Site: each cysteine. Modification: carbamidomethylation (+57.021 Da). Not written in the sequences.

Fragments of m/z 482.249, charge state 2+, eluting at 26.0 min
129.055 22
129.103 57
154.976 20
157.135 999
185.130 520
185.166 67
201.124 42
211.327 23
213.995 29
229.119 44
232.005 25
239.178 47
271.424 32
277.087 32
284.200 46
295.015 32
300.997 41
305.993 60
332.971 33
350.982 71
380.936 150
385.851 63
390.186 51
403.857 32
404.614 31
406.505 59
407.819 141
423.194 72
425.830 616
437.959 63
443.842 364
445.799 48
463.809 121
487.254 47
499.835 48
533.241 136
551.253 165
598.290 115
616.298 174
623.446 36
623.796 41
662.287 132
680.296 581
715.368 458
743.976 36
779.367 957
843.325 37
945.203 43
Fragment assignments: 423.19 [y3 +M(+15.99)EK], 551.25 [y4 +Q], 680.30 [y5 +E], 779.37 [y6 +V], 390.19 [y6^2], 185.13 [b2 +AL], 284.20 [b3 +V], 129.10 [y1-H2O], 487.25 [y4-CH4SO], 533.24 [y4-H2O], 616.30 [y5-CH4SO], 662.29 [y5-H2O], 715.37 [y6-CH4SO], 157.14 [a2], 201.12 [internal VE-CO], 229.12 [internal VE], 277.09 [internal M(+15.99)E]
Peptide matches:
1. ALVEQM(+15.99)EK	almost certain, 98%
Theoretical neutral mass: 962.4743 Da | Share of listed intensity explained: 64% | Bond coverage: 4 of 7 | Protein's organism: Homo sapiens

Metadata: Derived from Homo sapiens. The protein sample was treated with trypsin for digestion. MS2 fragmentation method: HCD.